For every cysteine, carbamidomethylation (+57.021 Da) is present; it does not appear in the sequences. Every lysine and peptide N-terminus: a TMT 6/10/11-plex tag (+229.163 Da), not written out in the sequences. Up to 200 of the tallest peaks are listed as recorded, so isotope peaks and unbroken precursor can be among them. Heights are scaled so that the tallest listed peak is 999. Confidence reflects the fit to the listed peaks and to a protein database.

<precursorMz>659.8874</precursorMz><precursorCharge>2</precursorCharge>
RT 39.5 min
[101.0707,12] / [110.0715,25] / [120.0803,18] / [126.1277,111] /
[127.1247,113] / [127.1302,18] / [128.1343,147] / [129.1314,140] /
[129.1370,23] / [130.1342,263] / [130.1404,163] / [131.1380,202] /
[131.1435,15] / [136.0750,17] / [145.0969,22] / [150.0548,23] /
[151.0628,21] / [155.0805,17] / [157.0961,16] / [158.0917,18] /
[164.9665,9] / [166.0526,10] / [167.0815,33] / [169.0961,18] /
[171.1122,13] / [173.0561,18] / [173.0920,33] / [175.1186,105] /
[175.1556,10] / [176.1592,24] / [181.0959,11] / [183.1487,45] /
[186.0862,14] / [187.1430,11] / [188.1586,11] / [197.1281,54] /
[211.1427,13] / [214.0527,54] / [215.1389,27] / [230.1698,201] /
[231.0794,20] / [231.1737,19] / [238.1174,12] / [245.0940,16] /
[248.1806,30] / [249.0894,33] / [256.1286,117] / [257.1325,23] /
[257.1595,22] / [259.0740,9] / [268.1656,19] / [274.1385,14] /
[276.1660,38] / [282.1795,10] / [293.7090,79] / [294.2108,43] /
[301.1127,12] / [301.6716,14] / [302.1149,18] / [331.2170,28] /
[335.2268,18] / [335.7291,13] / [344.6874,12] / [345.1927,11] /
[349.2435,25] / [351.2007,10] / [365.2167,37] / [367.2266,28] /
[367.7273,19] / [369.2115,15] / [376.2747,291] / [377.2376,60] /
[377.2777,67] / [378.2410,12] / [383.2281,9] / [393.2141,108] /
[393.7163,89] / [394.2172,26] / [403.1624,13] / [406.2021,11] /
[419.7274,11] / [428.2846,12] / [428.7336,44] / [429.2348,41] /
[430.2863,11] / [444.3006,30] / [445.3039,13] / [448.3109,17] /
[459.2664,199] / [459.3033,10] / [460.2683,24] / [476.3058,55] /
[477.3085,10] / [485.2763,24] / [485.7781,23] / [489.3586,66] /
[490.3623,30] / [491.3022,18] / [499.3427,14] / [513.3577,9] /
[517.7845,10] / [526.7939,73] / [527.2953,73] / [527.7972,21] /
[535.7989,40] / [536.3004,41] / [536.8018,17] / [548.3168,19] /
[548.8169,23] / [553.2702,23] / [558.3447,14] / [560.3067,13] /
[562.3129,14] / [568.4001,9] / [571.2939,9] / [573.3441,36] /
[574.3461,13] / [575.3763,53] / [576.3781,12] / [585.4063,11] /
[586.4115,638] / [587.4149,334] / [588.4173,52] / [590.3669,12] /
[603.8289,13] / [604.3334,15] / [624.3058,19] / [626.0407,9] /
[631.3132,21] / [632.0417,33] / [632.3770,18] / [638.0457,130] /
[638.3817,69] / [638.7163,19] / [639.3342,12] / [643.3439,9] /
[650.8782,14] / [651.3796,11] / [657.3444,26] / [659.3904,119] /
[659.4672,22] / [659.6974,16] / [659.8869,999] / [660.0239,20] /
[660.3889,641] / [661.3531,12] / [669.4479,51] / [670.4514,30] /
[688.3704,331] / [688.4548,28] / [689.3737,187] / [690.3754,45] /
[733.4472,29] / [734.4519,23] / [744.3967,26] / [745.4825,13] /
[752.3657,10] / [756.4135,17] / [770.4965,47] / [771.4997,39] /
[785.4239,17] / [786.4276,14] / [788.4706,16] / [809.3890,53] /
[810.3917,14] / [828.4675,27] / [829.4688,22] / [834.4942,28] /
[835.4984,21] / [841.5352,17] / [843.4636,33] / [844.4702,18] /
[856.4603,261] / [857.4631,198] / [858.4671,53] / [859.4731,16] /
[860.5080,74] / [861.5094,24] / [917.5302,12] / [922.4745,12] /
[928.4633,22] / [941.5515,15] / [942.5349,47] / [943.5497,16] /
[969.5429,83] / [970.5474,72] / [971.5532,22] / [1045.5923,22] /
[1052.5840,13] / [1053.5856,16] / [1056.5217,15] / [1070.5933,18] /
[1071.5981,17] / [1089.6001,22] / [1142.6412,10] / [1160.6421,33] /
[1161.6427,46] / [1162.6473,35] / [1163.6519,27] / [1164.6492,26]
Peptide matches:
1) FVVLGN(+0.98)GQVR	98%
PTMs: deamidation on N6 | Formula: C57[13C]4H100N15[15N]O16 | Theoretical neutral mass: 1317.7608 Da | Mass error: -0.4 ppm | Cleavages seen: 9 of 9 | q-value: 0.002 | Source protein: Gamma-glutamyl phosphate reductase (proA, A0ABX6NCR7) | Order not fixed by the main ion series: none
Marked peaks:
175.12	y1+
459.27	y4+
631.31	y6+
744.40	y7+
843.46	y8+
942.53	y9+
377.24	b1+
476.31	b2+
575.38	b3+
688.45	b4+
745.48	b5+
860.51	b6+
917.53	b7+
1045.59	b8+
158.09	y1-NH3+
257.16	y2-NH3+
349.24	a1+
448.31	a2+
650.88	p-H2O++
659.89	p++
101.07	immonium Q
120.08	immonium F
230.17	tag ion
126.13	reporter ion
127.12	reporter ion
127.13	reporter ion
128.13	reporter ion
129.13	reporter ion
129.14	reporter ion
130.13	reporter ion
130.14	reporter ion
131.14	reporter ion
131.14	reporter ion
231.17	tag ion isotope
378.24	b1+ isotope
460.27	y4+ isotope
477.31	b2+ isotope
576.38	b3+ isotope
651.38	p-H2O++ isotope
660.39	p++ isotope
844.47	y8+ isotope
861.51	b6+ isotope

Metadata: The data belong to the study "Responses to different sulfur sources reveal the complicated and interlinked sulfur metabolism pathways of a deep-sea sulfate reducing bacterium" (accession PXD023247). Sampled organism(s): Oceanidesulfovibrio marinus. The digesting enzyme was trypsin. Tandem mass spectra were obtained on Q Exactive Plus by means of HCD fragmentation.